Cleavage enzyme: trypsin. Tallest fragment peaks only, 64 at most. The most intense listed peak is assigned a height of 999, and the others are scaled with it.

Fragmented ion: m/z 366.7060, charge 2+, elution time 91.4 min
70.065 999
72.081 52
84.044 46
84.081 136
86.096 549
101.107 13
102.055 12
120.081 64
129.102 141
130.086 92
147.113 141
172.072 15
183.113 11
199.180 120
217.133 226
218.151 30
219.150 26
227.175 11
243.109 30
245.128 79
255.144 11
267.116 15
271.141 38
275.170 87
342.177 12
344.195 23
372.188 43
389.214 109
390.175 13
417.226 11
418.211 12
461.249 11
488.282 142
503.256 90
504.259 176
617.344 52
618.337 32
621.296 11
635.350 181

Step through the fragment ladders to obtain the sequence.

The precursor m/z of 366.7060 at charge 2+ translates to a neutral mass of 731.397 Da.

y series, reading in from the C-terminus, initial value water plus a proton (19.018):
y1 147.113: +128.095 = K
y2 218.151: +71.038 = A
y3 275.170: +57.019 = G
y4 389.214: +114.044 = N
y5 488.282: +99.068 = V
y6 635.350: +147.068 = F
How far from the last y ion to MH+? 97.05 = P

b ions read from the N-terminal end; the starting point is a proton (1.007):
b2 245.128: +244.121 = possibly F + P, or L/I + M
b3 344.195: +99.067 = V

Matched to PFVNGAK, 731.397 Da calc.

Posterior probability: 99%
Labelled peaks: {"y1": 147.113, "y2": 218.151, "y3": 275.170, "y4": 389.214, "y5": 488.282, "y6": 635.350, "b2": 245.128, "b3": 344.195, "y1-H2O": 129.102, "y1-NH3": 130.086, "y4-NH3": 372.188, "a2": 217.133, "internal NG": 172.072, "internal NGA": 243.109, "internal VNG": 271.141, "internal VNGA": 342.177, "internal FVNG": 418.211, "P immonium": 70.065, "V immonium": 72.081, "K-NH3 immonium": 84.081, "K immonium": 101.107, "F immonium": 120.081}